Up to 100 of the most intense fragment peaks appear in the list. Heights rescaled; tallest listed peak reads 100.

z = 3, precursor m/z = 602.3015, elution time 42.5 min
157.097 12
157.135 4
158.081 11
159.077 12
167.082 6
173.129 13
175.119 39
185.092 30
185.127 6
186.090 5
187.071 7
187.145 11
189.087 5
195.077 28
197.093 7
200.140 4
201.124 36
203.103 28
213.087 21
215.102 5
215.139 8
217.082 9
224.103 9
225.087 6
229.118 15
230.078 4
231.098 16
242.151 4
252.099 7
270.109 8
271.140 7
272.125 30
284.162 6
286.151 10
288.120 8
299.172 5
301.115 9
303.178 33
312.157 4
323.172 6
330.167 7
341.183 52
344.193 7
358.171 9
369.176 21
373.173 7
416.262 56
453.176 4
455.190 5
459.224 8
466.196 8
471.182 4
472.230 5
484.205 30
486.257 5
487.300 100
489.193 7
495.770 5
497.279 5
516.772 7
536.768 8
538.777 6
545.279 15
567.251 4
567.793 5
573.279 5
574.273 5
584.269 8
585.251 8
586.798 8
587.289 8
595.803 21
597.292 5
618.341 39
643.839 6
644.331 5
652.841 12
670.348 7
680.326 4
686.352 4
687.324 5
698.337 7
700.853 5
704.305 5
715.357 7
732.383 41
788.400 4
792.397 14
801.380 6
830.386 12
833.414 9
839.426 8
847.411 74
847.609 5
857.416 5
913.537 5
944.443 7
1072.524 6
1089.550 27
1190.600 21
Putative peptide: ETGVDLTK[GG]DNMALQR
Probability: 99%
Close rivals: none
Elemental formula: C73H125N23O28S | Precursor mass error: +2.3 ppm | Backbone bonds with an ion: 11 of 14 | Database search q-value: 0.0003 | Source protein: Stress-70 protein, mitochondrial (HSPA9, P38646) | Protein positions: 293-307 | Observed mass: 1803.883 Da | Stretches of unproven order: E1-T2, V4-L6
Assigned peaks: internal GV = 157.10 | internal AL-28 = 157.14 | internal TG = 159.08 | y1 = 175.12 | internal AL = 185.13 | internal LT-28 = 187.15 | internal DL-28 = 201.12 | a2 = 203.10 | b2-18 = 213.09 | internal VD = 215.10 | internal LT = 215.14 | internal DL = 229.12 | internal DN = 230.08 | b2 = 231.10 | internal LQ = 242.15 | b3-18 = 270.11 | internal GVD = 272.13 | y2-17 = 286.15 | b3 = 288.12 | y2 = 303.18 | internal DLT-18 = 312.16 | internal DLT = 330.17 | internal TK[GG] = 344.19 | internal K[GG]D = 358.17 | b4-18 = 369.18 | internal TGVD = 373.17 | y3 = 416.26 | internal TK[GG]D = 459.22 | b5-18 = 484.21 | y4 = 487.30 | y8-17(2+) = 536.77 | y8(2+) = 545.28 | y9-18(2+) = 586.80 | y9-17(2+) = 587.29 | y9(2+) = 595.80 | b6-18 = 597.29 | y5 = 618.34 | b7-18 = 698.34 | y11-18(2+) = 700.85 | y6-17 = 715.36 | y6 = 732.38 | y7-17 = 830.39 | y7 = 847.41 | y8-17 = 1072.52 | y8 = 1089.55 | y9 = 1190.60

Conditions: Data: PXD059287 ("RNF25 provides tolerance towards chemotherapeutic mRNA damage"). The sample was obtained from Homo sapiens. Sample conditions: strain: HAP1; material: cells; dose: 5 µM; time: 4 hours; extract: diGly (ubiquitin remnant) peptide enrichment. The protease used was trypsin. Measured on Q Exactive Plus (HCD).